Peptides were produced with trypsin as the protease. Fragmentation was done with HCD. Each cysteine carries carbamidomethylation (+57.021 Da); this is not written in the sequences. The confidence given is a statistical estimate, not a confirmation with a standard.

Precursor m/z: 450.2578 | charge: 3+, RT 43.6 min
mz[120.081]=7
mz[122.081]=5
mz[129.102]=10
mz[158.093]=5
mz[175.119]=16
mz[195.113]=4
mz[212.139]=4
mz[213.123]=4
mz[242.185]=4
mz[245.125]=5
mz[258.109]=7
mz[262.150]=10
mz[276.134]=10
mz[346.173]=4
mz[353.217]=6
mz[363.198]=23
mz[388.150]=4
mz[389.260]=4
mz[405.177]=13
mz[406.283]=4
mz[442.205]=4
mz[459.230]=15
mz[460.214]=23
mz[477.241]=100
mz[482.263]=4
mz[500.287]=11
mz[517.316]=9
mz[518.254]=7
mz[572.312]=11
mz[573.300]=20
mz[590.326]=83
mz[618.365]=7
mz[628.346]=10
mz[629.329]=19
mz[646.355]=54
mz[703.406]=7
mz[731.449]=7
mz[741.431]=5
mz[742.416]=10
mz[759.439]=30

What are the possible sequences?
KLFQEILNTSR
Confidence: 99%

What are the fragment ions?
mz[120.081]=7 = imm(F)
mz[122.081]=5 = n/a
mz[129.102]=10 = n/a
mz[158.093]=5 = y1-17
mz[175.119]=16 = y1
mz[195.113]=4 = n/a
mz[212.139]=4 = n/a
mz[213.123]=4 = n/a
mz[242.185]=4 = b2
mz[245.125]=5 = y2-17
mz[258.109]=7 = int(QE)
mz[262.150]=10 = y2
mz[276.134]=10 = int(FQ)
mz[346.173]=4 = y3-17
mz[353.217]=6 = n/a
mz[363.198]=23 = y3
mz[388.150]=4 = n/a
mz[389.260]=4 = n/a
mz[405.177]=13 = int(FQE)
mz[406.283]=4 = n/a
mz[442.205]=4 = n/a
mz[459.230]=15 = y4-18
mz[460.214]=23 = y4-17
mz[477.241]=100 = y4
mz[482.263]=4 = n/a
mz[500.287]=11 = b4-17
mz[517.316]=9 = b4
mz[518.254]=7 = n/a
mz[572.312]=11 = y5-18
mz[573.300]=20 = y5-17
mz[590.326]=83 = y5
mz[618.365]=7 = a5
mz[628.346]=10 = b5-18
mz[629.329]=19 = b5-17
mz[646.355]=54 = b5
mz[703.406]=7 = y6
mz[731.449]=7 = a6
mz[741.431]=5 = b6-18
mz[742.416]=10 = b6-17
mz[759.439]=30 = b6

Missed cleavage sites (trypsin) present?
Uncut after K1; total 1.

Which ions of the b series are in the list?
b2, b4, b5 and b6.